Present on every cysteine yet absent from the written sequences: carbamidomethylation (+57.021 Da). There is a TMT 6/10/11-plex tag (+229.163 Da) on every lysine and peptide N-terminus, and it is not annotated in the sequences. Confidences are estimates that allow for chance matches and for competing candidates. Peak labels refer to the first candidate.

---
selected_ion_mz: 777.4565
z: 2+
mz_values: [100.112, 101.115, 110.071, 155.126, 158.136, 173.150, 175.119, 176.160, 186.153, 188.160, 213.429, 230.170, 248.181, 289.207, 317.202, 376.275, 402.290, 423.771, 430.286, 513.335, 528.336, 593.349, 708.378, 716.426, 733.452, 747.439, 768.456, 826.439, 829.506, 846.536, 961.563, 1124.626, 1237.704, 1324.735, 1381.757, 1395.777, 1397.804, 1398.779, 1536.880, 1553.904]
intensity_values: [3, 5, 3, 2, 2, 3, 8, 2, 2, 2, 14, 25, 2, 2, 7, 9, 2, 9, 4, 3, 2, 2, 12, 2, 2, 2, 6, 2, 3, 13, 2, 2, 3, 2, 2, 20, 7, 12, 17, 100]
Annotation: y1 175.119, tag ion 230.170, a1 289.207, b1 317.202, a2 402.290, y6++ 423.771, b2 430.286, b3 593.349, b4 708.378, y5-NH3 716.426, y5 733.452, precursor-H2O++ 768.456, y6-NH3 829.506, y6 846.536, y7 961.563, y8 1124.626, y9 1237.704, precursor 1553.904
First choice: SLYN(deam)LGGSKR - firm, 99%
Modifications: deamidation on N4 | Formula: C63[13C]8H118N16[15N]2O20 | Precursor error: +0.4 ppm | Bond coverage: 6 of 9 | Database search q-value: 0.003 | Taxon: Homo sapiens | Residues whose order the peaks leave open: G6-K9

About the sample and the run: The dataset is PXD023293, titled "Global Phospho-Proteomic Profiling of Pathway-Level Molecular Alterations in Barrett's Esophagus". The sample originates from Homo sapiens. The sample: material: esophageal biopsy; multiplexed: Barrett's esophagus, paired adjacent normal and non-Barrett's control biopsies. Proteolysis: trypsin. Data were collected on Q Exactive HF-X. The software merged each recognised isotope cluster into one peak at charge 1.